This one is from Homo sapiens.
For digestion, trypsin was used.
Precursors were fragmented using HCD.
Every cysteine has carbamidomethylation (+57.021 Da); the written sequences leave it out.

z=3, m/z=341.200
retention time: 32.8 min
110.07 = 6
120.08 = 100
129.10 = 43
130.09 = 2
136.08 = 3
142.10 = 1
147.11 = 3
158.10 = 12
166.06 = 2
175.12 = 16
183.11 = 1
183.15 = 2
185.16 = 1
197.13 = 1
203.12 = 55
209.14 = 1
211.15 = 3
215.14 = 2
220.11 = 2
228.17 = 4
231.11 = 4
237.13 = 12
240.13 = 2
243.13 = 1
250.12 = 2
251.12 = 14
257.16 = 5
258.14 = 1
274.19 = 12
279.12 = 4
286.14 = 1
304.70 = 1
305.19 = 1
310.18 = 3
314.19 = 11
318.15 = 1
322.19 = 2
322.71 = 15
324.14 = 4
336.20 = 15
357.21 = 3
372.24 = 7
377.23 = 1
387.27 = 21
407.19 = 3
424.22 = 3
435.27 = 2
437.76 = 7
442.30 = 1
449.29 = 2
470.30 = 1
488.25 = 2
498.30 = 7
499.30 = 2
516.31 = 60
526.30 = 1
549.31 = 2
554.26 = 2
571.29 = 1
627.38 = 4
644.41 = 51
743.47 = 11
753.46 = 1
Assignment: FMVKEIVR
Estimated confidence: 0.99
PTMs: none
Formula: C47H80N12O11S
Monoisotopic mass: 1020.5790 Da
Matched intensity: 74%
Bond coverage: 7 of 7
Taxon: Homo sapiens
Observed mass: 1020.578 Da
Order not fixed by the main ion series: none
Peak identities: F immonium (120.08) | y4 (516.31) | internal MV-CO (203.12) | y5 (644.41) | y3 (387.27) | y1 (175.12) | y5++ (322.71) | a2 (251.12) | y2 (274.19) | y6 (743.47) | y5-NH3++ (314.19) | y6++ (372.24) | y4-H2O (498.30) | y7++ (437.76) | y2-NH3 (257.16) | internal VK (228.17) | b2 (279.12) | internal MV (231.11) | y5-NH3 (627.38) | internal VKE (357.21) | internal KE-H2O (240.13) | internal MVKE (488.25) | internal EI-CO (215.14) | internal VKEI (470.30) | internal EI (243.13) | internal KE (258.14)